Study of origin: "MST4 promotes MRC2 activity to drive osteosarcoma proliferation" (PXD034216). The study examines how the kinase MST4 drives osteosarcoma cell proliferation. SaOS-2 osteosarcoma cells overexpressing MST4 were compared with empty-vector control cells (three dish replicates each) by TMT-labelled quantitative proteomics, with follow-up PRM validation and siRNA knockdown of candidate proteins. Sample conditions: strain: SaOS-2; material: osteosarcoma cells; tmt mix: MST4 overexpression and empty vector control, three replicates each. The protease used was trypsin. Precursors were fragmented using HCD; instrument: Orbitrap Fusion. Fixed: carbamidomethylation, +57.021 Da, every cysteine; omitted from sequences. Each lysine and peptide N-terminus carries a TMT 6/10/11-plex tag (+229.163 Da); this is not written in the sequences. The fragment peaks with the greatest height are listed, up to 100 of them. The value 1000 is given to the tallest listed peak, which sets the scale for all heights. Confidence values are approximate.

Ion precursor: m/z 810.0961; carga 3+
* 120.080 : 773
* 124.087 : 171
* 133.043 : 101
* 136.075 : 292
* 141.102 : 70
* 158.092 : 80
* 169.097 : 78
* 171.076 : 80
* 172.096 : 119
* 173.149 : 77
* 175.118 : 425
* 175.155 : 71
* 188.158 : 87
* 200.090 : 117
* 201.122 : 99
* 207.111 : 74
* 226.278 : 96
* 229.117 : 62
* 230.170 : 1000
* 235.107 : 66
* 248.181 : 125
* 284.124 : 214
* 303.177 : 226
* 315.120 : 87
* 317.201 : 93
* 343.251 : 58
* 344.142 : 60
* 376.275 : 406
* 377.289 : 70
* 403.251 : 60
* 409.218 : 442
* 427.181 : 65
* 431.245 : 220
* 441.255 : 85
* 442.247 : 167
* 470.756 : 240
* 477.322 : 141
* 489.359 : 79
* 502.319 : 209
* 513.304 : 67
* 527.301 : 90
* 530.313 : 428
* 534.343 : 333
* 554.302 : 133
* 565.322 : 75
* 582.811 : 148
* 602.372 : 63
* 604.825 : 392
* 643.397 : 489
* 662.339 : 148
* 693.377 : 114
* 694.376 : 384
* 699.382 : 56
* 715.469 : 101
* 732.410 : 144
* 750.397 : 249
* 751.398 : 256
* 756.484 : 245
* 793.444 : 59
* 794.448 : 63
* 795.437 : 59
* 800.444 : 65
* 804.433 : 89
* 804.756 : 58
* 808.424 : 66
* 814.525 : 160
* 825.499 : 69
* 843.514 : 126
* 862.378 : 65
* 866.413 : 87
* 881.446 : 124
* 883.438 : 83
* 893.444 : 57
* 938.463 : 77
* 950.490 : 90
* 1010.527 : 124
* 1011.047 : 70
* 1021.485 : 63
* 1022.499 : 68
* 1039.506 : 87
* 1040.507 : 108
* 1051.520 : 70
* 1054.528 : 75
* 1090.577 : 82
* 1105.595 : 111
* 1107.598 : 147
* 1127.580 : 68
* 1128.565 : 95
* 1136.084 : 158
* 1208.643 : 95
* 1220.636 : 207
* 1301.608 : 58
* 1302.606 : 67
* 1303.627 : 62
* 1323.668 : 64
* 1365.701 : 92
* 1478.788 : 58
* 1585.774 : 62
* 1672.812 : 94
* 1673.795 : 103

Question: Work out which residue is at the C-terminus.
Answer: Arginine (R)

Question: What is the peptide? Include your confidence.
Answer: SNVLLSFDDTPEKDSFR
Match probability: 99%

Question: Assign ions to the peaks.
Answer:
120.08  F immonium
158.09  y1-NH3
175.12  y1
230.17  intact tag
317.20  b1
403.25  a2
409.22  y3
431.25  b2
441.26  y5^2+
502.32  a3
530.31  b3
554.30  y7^2+
604.83  y8^2+
643.40  b4
662.34  y9^2+
699.38  PEKD internal
756.48  b5
825.50  b6-H2O
843.51  b6
893.44  y13^2+
1090.58  y7-NH3
1105.60  b8
1107.60  y7
1127.58  b16^2+
1208.64  y8
1220.64  b9
1323.67  y9
1585.77  y11
1672.81  y12